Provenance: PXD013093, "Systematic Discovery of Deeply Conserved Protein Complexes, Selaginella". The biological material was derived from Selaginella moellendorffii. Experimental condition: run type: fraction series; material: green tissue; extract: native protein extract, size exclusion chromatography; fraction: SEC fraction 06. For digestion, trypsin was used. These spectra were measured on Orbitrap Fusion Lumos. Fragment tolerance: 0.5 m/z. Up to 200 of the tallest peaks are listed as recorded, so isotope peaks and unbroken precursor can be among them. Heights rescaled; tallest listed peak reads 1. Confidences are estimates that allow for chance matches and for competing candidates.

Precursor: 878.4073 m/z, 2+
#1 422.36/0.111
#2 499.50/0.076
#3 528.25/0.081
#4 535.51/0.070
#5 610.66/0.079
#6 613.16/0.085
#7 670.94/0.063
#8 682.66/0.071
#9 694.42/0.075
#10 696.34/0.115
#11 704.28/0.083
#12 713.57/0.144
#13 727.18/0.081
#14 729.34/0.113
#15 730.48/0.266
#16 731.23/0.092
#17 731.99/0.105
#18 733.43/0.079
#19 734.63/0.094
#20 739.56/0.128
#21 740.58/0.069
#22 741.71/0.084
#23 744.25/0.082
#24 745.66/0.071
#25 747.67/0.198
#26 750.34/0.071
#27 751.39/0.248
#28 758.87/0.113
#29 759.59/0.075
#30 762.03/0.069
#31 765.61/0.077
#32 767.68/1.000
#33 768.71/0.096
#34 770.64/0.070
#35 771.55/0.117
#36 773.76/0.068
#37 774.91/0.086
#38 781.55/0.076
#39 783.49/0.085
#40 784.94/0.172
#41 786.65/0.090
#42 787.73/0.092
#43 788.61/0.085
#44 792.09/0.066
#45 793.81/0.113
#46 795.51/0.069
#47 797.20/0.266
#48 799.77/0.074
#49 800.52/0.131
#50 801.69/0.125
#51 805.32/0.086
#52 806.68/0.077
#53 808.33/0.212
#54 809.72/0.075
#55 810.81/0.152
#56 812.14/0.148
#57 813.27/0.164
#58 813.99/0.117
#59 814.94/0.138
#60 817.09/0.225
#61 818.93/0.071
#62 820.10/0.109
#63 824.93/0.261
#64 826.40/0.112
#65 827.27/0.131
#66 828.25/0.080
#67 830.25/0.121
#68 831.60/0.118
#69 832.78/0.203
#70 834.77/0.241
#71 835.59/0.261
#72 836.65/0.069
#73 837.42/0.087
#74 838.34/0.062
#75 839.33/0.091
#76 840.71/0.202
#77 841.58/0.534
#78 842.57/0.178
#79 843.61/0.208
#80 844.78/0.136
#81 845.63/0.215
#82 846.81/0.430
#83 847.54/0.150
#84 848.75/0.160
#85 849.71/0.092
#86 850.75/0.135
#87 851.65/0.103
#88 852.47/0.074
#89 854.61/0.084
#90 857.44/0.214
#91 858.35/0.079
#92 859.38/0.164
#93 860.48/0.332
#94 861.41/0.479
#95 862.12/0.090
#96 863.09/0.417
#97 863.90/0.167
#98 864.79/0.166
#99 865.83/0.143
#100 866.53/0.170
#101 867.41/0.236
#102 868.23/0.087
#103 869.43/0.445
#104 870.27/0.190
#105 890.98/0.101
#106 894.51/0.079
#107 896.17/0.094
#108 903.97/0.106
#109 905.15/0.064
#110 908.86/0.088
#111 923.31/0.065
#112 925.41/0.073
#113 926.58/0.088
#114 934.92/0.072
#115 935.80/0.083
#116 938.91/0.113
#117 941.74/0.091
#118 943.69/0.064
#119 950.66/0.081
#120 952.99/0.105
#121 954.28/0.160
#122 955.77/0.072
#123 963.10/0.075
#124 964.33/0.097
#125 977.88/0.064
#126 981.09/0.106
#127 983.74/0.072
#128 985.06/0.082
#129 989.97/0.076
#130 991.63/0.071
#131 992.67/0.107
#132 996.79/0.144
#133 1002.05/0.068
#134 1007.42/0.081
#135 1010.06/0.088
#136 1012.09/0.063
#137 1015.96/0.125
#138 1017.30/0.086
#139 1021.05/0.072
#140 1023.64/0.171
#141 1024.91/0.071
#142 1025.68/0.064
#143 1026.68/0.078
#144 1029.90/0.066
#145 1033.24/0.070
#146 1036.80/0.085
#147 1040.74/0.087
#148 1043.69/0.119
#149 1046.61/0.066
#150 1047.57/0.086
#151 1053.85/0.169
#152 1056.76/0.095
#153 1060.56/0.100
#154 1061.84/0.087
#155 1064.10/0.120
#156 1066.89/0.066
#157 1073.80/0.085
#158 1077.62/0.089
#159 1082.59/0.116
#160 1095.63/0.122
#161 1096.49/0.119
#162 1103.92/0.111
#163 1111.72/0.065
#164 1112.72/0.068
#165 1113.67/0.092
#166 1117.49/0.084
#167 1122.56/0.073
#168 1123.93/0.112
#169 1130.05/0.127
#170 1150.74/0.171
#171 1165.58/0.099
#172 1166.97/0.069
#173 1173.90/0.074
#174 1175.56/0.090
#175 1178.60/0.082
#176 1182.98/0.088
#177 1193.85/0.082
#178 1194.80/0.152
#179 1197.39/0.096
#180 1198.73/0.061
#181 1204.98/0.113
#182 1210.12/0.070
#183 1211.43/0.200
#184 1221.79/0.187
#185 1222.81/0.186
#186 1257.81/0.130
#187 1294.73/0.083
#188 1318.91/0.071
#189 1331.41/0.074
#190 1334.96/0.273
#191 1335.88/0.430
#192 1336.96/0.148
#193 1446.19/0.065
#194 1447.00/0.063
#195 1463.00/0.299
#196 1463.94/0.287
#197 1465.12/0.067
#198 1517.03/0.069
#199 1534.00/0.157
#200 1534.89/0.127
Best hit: QVAAETM[Oxidation]FQQALQAM[Oxidation]G (prob. 0.90)
Modified residues: oxidation on M7 and oxidation on M15 | Molecular formula: C73H118N20O26S2 | Explained intensity: 3% | Bonds covered: 2 of 15 | Precursor neutral mass: 1754.800 Da | Order not shown by the fragments: Q1-F8, Q9-L12, Q13-G16
Identified fragments: [(422.36, "y4"), (894.51, "b8"), (729.34, "b7-H2O"), (869.43, "prec-H2O 2+")]